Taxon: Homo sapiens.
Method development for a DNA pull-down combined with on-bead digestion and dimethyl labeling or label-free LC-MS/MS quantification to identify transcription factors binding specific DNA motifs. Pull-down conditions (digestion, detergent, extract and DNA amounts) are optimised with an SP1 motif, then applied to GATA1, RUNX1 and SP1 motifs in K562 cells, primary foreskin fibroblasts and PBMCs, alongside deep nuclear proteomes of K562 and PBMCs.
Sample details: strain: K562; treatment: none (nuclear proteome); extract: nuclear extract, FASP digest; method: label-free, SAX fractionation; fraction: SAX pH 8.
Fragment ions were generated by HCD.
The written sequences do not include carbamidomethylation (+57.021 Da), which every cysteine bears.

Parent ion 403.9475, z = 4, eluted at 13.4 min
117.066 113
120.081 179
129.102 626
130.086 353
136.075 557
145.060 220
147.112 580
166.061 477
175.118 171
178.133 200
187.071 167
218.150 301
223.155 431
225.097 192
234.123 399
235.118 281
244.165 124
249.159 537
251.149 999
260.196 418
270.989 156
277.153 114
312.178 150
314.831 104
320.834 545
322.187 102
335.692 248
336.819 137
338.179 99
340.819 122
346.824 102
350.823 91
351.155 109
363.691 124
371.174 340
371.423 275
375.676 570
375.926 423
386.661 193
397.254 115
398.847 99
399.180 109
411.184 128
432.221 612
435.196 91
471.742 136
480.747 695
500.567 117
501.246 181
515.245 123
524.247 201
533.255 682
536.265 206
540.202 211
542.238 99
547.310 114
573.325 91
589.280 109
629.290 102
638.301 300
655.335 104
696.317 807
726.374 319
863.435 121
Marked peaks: 147.112 -> y_1 +K; 260.196 -> y_2 +L; 397.254 -> y_3 +H; 655.335 -> y_5 +EE; 726.374 -> y_6 +A; 363.691 -> y_6^2; 863.435 -> y_7 +H; 432.221 -> y_7^2; 480.747 -> y_8^2 +P; 320.834 -> y_8^3; 638.301 -> y_11^2 +GEE; 500.567 -> y_13^3 +HS; 251.149 -> b_2 +LH; 338.179 -> b_3 +S; 524.247 -> b_5 +GE; 375.676 -> b_7^2 +EP; 129.102 -> y_1-18; 130.086 -> y_1-17; 471.742 -> y_8-18^2; 536.265 -> y_9-18^2; 629.290 -> y_11-18^2; 435.196 -> b_8-18^2; 223.155 -> a_2; 117.066 -> SG-28 internal; 145.060 -> SG internal; 187.071 -> GE internal; 225.097 -> HS internal; 235.118 -> PH internal
Proposed peptide: LHSGEEPHAEEHLK (99%)
Monoisotopic mass: 1611.7641 Da
Precursor mass error: -2.0 ppm
Explained intensity: 51%
Backbone bonds with an ion: 11 of 13
Protein's organism: Homo sapiens
Observed mass: 1611.761 Da
Residues the ladder does not order: G4-E5